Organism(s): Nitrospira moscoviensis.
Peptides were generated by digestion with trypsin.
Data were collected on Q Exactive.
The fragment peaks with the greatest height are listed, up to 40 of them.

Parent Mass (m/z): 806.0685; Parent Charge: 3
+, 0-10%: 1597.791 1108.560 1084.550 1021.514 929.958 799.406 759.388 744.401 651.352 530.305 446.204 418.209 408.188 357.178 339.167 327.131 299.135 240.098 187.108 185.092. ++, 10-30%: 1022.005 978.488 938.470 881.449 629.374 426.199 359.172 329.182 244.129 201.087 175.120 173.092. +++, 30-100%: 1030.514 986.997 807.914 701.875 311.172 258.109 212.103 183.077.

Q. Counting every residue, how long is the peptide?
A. The peptide is 24 residues long.

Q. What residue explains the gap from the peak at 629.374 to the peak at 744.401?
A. Peak-to-peak difference 115.027; matches aspartate (D), residue mass 115.027.

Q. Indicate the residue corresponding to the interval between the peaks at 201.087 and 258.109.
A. The residue matching the gap of 57.022 is glycine (G), residue mass 57.021.

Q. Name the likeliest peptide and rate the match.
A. EAGVSPNFPDTSLSNRDVAGGGLR
Est. probability: 99%

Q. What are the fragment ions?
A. y16^2+ at 807.91; y19^2+ at 987.00; y14^2+ at 701.88; y20^2+ at 1030.51; PN internal at 212.10; b2-H2O at 183.08; b3 at 258.11; y17^2+ at 881.45; y7 at 629.37; b5-H2O at 426.20; y18^2+ at 938.47; GVS internal at 244.13; PNF internal at 359.17; y1 at 175.12; a4 at 329.18; a2 at 173.09; y20-NH3^2+ at 1022.01; b2 at 201.09; y19-NH3^2+ at 978.49; y16-NH3 at 1597.79; b4-H2O at 339.17; y15^2+ at 759.39; SPN internal at 299.14; VS internal at 187.11; y20-H2O^2+ at 1021.51; y18-NH3^2+ at 929.96; y16-NH3^2+ at 799.41; b3-H2O at 240.10; SP internal at 185.09; y22^2+ at 1108.56; SPNF internal at 446.20; y11-NH3 at 1084.55; b4 at 357.18; y6 at 530.31; y8 at 744.40; y13^2+ at 651.35